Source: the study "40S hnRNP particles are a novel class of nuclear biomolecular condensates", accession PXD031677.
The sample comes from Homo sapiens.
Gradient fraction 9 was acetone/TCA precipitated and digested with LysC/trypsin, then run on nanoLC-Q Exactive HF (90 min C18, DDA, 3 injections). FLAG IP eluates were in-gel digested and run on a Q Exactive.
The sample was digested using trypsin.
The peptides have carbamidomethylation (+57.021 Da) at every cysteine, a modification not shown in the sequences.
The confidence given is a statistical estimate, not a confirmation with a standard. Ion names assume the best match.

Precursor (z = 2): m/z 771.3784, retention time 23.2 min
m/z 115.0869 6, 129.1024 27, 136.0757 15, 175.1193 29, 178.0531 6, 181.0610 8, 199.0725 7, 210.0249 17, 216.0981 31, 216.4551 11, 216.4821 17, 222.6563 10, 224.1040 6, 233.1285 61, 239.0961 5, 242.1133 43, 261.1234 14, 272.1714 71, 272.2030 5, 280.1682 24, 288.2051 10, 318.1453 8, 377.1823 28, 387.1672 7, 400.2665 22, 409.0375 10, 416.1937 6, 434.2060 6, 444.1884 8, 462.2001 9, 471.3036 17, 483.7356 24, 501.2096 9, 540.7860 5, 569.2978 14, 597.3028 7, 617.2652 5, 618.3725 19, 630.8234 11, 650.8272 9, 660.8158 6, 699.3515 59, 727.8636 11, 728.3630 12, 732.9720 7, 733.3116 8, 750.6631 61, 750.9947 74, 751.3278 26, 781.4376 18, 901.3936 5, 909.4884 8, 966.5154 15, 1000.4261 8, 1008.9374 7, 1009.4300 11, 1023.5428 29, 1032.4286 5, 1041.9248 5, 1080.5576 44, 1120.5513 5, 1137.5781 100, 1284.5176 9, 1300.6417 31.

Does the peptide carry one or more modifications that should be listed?
No.

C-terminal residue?
Arginine, i.e. R.

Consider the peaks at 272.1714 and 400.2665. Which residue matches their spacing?
The residue matching the gap of 128.0951 is lysine (K), residue mass 128.0950.

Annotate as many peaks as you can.
* 175.1193 = y1
* 272.1714 = y2
* 400.2665 = y3
* 471.3036 = y4
* 618.3725 = y5
* 781.4376 = y6
* 909.4884 = y7
* 966.5154 = y8
* 1023.5428 = y9
* 1080.5576 = y10
* 540.7860 = y10²⁺
* 1137.5781 = y11
* 569.2978 = y11²⁺
* 1300.6417 = y12
* 650.8272 = y12²⁺
* 699.3515 = y13²⁺
* 727.8636 = y14²⁺
* 242.1133 = b3
* 462.2001 = b5
* 1120.5513 = y11-NH3
* 224.1040 = b3-H2O
* 387.1672 = b4-H2O
* 444.1884 = b5-H2O
* 501.2096 = b6-H2O
* 434.2060 = a5
* 233.1285 = PY-CO internal
* 261.1234 = PY internal
* 318.1453 = GPY internal
* 136.0757 = imm(Y)
* 728.3630 = y14²⁺ 13C

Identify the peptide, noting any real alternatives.
SGPYGGGGQYFAKPR 0.99